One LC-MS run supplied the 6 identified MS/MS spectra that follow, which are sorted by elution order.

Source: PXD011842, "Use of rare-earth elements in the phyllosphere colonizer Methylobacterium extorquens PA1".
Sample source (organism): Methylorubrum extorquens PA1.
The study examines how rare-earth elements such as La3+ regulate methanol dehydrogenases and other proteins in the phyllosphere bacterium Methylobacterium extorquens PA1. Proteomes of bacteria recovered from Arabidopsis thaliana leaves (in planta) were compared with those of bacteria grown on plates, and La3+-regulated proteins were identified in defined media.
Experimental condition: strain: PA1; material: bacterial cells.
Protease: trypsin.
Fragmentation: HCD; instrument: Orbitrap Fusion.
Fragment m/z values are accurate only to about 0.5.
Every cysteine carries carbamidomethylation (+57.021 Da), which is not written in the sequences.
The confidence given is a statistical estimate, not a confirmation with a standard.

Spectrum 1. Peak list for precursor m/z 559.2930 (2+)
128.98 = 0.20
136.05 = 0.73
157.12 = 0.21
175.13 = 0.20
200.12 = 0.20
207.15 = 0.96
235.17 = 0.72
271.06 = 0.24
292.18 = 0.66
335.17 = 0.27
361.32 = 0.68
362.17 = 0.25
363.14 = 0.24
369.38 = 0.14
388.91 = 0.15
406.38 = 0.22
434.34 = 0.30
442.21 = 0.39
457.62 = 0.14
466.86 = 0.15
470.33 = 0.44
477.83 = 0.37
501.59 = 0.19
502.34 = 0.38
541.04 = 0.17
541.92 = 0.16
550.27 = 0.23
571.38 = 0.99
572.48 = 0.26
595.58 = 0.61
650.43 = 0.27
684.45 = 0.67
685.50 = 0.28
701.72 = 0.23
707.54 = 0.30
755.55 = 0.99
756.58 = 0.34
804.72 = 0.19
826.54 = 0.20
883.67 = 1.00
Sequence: YAGAALTSAHR
Est. probability: 99%
Interpreted peaks:
883.67 y9
571.38 y5
755.55 y7
207.15 a2
235.17 b2
684.45 y6
292.18 b3
470.33 y4
442.21 y9^2
477.83 y10^2
756.58 y7 13C
434.34 b5
685.50 y6 13C
335.17 a4
572.48 y5 13C
550.27 precursor-H2O^2
157.12 y1-H2O
175.13 y1
826.54 y8

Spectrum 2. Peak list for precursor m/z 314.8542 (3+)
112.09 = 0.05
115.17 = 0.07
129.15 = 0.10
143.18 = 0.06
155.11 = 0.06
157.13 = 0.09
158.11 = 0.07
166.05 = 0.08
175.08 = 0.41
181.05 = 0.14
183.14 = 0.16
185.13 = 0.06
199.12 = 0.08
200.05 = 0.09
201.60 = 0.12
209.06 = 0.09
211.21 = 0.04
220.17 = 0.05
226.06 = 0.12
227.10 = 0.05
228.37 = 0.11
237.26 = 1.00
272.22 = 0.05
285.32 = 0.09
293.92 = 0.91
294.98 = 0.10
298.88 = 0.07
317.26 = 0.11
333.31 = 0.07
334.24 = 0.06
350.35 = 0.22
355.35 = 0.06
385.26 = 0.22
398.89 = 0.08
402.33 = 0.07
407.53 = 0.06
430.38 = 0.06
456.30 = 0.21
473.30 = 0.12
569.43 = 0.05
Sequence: ENILAARR
Est. probability: 99%
Interpreted peaks:
237.26 y4^2
293.92 y5^2
175.08 y1
350.35 y6^2
456.30 y4-NH3
201.60 y3^2
226.06 b2-H2O
473.30 y4
157.13 y1-H2O
402.33 y3
407.53 y7^2

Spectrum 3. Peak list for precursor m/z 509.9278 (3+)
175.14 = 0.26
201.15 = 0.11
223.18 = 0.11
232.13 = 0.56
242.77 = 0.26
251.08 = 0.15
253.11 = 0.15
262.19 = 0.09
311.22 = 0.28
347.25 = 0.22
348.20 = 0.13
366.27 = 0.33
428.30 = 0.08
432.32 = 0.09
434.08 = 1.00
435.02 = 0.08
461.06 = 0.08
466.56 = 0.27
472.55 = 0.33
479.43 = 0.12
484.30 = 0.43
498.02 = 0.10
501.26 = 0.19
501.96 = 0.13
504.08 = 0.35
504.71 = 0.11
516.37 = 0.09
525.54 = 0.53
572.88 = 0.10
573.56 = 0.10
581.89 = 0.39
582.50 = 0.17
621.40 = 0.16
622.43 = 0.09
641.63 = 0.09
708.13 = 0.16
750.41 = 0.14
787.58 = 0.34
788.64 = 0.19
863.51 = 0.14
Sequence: IDHLSVIEHHGDR
Est. probability: 99%
Interpreted peaks:
434.08 y11^3
525.54 y9^2
484.30 y4
581.89 y10^2
504.08 precursor-H2O^3
366.27 b3
472.55 y12^3
311.22 y5^2
242.77 y4^2
175.14 y1
347.25 y3
708.13 y12^2
621.40 y5
251.08 y6^3
750.41 y6
863.51 y7
479.43 b4
201.15 a2
572.88 y10-H2O^2
516.37 y9-H2O^2
432.32 y7^2
622.43 y5 13C

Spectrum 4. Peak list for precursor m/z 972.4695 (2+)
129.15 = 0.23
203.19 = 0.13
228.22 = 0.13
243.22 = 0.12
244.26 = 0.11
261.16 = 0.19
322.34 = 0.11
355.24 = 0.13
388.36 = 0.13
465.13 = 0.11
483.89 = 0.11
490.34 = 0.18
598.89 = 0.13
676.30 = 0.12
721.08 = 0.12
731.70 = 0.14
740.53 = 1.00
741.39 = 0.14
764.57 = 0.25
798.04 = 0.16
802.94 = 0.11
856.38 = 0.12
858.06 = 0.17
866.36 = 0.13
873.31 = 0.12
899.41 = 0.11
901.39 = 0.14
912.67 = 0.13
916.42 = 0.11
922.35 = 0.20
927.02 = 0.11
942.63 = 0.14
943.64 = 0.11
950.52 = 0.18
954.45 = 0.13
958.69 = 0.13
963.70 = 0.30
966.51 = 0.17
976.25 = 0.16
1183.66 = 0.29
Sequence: WYDPAKGFGFVSVNDGGK
Est. probability: 90%
Interpreted peaks:
740.53 y15^2
963.70 precursor-H2O^2
1183.66 y12
129.15 y1-H2O
922.35 y9
261.16 y3
490.34 y5
798.04 y16^2
243.22 y3-H2O
676.30 y7
465.13 b3
322.34 a2

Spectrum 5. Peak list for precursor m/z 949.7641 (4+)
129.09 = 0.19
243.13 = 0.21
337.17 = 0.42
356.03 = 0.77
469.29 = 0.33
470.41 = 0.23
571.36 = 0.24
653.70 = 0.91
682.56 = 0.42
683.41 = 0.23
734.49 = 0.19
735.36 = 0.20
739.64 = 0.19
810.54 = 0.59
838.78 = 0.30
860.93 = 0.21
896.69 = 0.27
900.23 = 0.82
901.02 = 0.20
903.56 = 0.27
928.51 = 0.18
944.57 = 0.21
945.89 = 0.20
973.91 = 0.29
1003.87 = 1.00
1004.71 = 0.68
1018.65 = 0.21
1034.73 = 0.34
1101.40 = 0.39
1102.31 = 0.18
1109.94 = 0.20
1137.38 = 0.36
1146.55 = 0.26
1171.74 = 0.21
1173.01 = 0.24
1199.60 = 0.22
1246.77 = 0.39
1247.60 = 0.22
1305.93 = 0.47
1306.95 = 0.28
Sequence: LSPGDKVIAGESVDVKPGNAAPIGSMPVGTIVHNVELK
Est. probability: 90%
Interpreted peaks:
1003.87 b21^2
653.70 y12^2
810.54 b8 or y24^3
1305.93 y12
1101.40 y22^2
1137.38 b24^2
838.78 y7
1306.95 y12 13C
1199.60 y36^3
1171.74 b25-H2O^2
1109.94 y10 or y33^3
734.49 b15^2 or y22^3
739.64 y6

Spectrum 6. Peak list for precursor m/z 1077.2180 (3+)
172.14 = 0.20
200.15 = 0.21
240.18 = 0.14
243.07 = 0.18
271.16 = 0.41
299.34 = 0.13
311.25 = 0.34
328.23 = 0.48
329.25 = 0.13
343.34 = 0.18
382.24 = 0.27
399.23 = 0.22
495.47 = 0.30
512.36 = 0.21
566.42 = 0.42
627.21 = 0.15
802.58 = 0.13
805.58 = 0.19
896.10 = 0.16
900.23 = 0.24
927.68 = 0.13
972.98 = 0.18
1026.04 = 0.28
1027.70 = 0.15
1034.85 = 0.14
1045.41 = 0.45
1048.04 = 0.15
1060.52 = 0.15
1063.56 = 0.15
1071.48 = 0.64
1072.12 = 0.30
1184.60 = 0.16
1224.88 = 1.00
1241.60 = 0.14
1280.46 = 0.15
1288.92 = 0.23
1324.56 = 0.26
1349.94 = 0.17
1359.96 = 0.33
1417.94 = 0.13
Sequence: QAQALAAQPFDGRFPPLPAPLAGLDYDAYR
Est. probability: 90%
Interpreted peaks:
1224.88 y22^2
1071.48 precursor-H2O^3
328.23 b3
1045.41 y19^2
311.25 b3-NH3
1359.96 y25^2
382.24 b4-NH3
1324.56 y12 or y24^2
1288.92 y23^2
399.23 b4
512.36 b5
200.15 b2
172.14 a2
896.10 b17-H2O^2
1034.85 y29^3